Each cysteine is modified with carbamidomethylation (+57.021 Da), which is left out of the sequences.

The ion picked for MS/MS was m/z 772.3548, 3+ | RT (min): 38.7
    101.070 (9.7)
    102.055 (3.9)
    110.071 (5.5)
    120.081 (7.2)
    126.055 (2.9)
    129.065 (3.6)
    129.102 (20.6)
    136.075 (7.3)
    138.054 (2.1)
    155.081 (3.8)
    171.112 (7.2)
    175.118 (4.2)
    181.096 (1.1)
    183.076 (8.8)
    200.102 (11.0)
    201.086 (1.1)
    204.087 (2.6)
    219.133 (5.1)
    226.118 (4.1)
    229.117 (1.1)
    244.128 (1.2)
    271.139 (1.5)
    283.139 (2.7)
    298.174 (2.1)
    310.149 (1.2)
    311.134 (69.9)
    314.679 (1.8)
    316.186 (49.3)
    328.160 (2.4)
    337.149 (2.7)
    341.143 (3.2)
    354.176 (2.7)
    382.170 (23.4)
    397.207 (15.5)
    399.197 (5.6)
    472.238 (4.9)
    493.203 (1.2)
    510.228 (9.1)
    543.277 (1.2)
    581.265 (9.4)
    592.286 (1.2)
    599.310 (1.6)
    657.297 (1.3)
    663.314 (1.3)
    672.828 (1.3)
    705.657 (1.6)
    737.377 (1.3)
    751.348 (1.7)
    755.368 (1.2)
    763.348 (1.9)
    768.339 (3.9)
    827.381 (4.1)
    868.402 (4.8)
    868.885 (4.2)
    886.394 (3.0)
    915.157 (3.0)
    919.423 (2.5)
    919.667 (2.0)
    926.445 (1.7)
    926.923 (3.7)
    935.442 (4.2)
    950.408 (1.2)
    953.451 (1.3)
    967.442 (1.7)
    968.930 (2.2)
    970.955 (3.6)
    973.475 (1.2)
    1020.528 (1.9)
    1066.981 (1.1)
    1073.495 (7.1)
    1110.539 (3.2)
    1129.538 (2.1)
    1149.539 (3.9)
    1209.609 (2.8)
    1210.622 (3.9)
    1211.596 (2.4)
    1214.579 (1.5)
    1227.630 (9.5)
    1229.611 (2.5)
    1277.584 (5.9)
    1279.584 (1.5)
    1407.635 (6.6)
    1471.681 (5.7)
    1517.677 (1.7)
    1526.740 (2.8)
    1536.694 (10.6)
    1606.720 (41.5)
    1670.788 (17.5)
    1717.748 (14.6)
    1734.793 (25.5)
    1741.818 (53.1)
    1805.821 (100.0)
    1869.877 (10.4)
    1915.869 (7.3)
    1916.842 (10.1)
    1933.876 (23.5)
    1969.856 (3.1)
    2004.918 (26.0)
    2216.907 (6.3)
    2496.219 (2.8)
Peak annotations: {"101.070": "Imm-Q", "102.055": "Imm-E", "155.081": "a2", "175.118": "y1", "183.076": "b2", "200.102": "int AQ", "271.139": "int AQA", "283.139": "a3", "311.134": "b3", "314.679": "y5^2+", "328.160": "int QAQ", "354.176": "a4", "382.170": "b4", "399.197": "int AQAQ", "493.203": "b5-17", "510.228": "b5", "581.265": "b6", "768.339": "y12^2+", "935.442": "y16-64^2+", "967.442": "y16^2+", "1066.981": "y18^2+", "1149.539": "y9", "1407.635": "y11", "1471.681": "y12-64", "1517.677": "y12-18", "1606.720": "y13", "1670.788": "y14-64", "1717.748": "y14-17", "1734.793": "y14", "1741.818": "y15-64", "1805.821": "y15", "1869.877": "y16-64", "1915.869": "y16-18", "1916.842": "y16-17", "1933.876": "y16", "2004.918": "y17"}
Leading candidate: (pyro)-QAQAQAQAQEETCIM(ox)APRER (99%)
Elemental formula: C92H151N31O35S2
Calculated mass: 2314.0430 Da
Precursor mass error: -0.2 ppm
Matched intensity: 66%
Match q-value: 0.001
Measured neutral mass: 2314.043 Da
Residues whose order the peaks leave open: Q1-A2, T12-M15, A16-E19

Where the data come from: The sample was prepared from Mus musculus. The peptides were not produced by a protease digestion step. Mass spectrometer used: Q Exactive.